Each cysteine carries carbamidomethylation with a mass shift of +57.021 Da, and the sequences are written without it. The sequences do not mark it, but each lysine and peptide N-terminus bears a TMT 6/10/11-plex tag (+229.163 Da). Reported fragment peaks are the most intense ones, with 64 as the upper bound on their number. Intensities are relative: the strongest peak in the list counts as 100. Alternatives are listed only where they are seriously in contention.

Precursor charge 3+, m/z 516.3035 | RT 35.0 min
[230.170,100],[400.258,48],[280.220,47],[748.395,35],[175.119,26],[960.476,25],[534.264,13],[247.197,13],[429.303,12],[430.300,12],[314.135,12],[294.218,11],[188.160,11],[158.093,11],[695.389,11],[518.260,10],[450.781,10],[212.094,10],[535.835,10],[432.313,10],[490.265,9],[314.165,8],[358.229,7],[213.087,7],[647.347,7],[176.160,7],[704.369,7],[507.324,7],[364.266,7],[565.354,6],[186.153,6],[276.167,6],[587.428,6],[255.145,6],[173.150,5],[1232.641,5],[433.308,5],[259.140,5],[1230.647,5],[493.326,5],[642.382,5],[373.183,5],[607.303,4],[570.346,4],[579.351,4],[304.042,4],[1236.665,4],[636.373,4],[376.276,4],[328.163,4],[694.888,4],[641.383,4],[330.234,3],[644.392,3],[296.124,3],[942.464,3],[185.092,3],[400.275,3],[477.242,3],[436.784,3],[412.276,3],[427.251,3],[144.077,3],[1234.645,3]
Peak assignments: 175.119 (y1) | 276.167 (y2) | 477.242 (y4) | 534.264 (y5) | 647.347 (y6) | 748.395 (y7) | 960.476 (y9) | 587.428 (b1) | 294.218 (b1++) | 400.258 (b3++) | 450.781 (b4++) | 507.324 (b5++) | 535.835 (b6++) | 579.351 (b7++) | 636.373 (b8++) | 158.093 (y1-NH3) | 259.140 (y2-NH3) | 373.183 (y3-NH3) | 942.464 (y9-H2O) | 570.346 (b7-H2O++) | 296.124 (int(PDT-H2O)) | 314.135 (int(PDT)) | 230.170 (intact tag)
Best match: KPDTLGSNTR
P(correct): 0.99
Other possibilities: -
PTMs: only the fixed ones
Intensity explained: 55%
Protein: UDP-glucuronosyltransferase (Ugt2b1, Q8R084)
Taxon: Mus musculus
Observed mass: 1545.889 Da
Stretches of unproven order: P2-D3

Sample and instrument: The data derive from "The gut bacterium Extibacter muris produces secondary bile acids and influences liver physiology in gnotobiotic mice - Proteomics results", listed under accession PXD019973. Organism: Mus musculus. Sample details: material: liver. Protein cleavage by trypsin. Instrument: Q Exactive HF.